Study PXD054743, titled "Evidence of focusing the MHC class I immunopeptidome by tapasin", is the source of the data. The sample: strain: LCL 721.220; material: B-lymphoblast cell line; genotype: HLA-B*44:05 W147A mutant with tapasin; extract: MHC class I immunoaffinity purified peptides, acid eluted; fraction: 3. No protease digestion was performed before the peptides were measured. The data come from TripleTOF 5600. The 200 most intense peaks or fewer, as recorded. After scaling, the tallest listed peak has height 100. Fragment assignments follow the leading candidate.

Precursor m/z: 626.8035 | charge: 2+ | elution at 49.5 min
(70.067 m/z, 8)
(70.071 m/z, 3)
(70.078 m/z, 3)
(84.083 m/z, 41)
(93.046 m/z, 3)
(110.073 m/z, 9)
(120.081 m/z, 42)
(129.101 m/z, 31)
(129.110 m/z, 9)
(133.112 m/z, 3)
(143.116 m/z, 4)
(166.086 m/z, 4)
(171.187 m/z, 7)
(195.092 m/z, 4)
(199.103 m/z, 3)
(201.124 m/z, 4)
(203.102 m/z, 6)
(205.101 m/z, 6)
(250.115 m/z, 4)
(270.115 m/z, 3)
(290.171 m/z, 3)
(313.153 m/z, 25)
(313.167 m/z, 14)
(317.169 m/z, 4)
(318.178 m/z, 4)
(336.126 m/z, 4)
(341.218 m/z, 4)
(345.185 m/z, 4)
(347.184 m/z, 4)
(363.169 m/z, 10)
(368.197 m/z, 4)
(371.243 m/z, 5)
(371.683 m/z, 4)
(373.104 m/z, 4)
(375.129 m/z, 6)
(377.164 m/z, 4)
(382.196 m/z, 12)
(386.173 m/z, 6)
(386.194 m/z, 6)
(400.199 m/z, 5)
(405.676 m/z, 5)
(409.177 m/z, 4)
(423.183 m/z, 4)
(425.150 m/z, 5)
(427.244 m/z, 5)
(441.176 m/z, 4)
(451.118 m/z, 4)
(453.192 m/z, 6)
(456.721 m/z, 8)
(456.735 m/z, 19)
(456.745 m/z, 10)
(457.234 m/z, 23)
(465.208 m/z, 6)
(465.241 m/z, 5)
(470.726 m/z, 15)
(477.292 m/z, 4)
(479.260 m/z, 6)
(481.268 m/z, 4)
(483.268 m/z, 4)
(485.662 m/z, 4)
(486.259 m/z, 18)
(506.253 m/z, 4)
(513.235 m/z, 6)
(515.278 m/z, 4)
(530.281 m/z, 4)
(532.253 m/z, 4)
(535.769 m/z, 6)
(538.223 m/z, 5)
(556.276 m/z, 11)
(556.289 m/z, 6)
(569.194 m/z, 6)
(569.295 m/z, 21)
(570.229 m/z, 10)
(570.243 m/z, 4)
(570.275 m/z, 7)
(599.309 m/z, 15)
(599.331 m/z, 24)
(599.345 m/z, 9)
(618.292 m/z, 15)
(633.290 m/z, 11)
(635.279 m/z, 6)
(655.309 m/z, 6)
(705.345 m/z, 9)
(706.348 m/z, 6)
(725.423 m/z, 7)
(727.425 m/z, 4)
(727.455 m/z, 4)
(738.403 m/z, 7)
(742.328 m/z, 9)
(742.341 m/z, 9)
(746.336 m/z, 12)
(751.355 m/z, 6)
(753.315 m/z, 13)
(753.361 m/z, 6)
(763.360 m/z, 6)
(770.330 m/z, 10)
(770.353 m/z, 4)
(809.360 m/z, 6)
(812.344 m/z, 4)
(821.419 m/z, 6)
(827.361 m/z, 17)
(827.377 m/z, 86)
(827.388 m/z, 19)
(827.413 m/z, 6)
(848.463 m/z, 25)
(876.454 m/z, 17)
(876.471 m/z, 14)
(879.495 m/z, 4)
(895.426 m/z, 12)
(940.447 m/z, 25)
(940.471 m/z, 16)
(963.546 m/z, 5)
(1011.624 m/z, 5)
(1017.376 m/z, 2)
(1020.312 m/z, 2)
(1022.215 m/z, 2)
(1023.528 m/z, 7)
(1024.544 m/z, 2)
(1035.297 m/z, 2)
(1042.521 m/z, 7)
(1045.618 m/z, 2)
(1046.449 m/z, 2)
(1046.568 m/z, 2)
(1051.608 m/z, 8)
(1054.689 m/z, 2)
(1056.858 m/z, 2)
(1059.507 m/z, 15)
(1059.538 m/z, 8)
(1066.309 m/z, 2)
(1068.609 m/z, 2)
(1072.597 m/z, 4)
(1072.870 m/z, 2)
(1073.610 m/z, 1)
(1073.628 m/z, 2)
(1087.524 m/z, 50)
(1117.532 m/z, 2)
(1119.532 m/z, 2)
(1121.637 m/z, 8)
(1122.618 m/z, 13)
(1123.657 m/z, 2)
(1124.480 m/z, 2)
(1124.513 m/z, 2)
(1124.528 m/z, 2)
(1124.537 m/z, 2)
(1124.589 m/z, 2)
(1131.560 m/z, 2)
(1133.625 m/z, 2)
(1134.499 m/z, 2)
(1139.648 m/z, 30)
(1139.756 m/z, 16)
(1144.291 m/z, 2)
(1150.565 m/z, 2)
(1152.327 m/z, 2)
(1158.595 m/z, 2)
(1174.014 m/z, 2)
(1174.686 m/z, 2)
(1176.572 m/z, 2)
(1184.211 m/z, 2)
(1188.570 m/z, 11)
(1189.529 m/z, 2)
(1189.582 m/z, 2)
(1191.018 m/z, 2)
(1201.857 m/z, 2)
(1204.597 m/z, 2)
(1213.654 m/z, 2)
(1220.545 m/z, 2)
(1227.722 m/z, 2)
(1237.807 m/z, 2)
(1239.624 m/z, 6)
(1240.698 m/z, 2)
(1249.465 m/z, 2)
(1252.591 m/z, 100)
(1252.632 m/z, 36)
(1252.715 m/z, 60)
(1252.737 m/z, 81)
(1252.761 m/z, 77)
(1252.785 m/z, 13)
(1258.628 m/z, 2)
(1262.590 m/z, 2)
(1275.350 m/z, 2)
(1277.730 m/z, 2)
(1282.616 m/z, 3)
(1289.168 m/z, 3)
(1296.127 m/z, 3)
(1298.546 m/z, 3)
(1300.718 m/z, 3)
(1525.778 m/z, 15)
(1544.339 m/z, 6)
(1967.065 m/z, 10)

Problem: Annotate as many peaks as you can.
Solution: 166.09 is y1 | 313.15 is y2 | 483.27 is y4 | 1124.51 is y9 | 371.24 is b3 | 486.26 is b4 | 633.29 is b5 | 770.35 is b6 | 827.38 is b7 | 940.45 is b8 | 470.73 is b8(2+) | 1087.52 is b9 | 569.30 is b5-CH4SO | 706.35 is b6-CH4SO | 753.32 is b6-NH3 | 377.16 is b6-NH3(2+) | 809.36 is b7-H2O | 405.68 is b7-NH3(2+) | 876.45 is b8-CH4SO | 1023.53 is b9-CH4SO | 535.77 is b9-NH3(2+) | 1059.54 is a9 | 618.29 is prec-NH3(2+) | 1252.59 is prec | 318.18 is internal GIF | 84.08 is imm K-NH3 | 110.07 is imm H | 120.08 is imm F | 1024.54 is b9-CH4SO iso1

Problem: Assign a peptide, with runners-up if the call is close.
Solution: KELDM(+15.99)HGIFF
Conf.: confident, 99%
Other contenders: none

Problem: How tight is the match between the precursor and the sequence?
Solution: Compared with the calculated m/z (626.8052), the error amounts to -2.7 ppm.

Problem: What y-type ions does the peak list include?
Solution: y1, y2, y4 and y9.

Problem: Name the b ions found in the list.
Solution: b3, b4, b5, b6, b7, b8 and b9.

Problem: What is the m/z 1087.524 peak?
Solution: You are looking at b9 at m/z 1087.524, which corresponds to the first 9 residues (KELDMHGIF), charge 1+.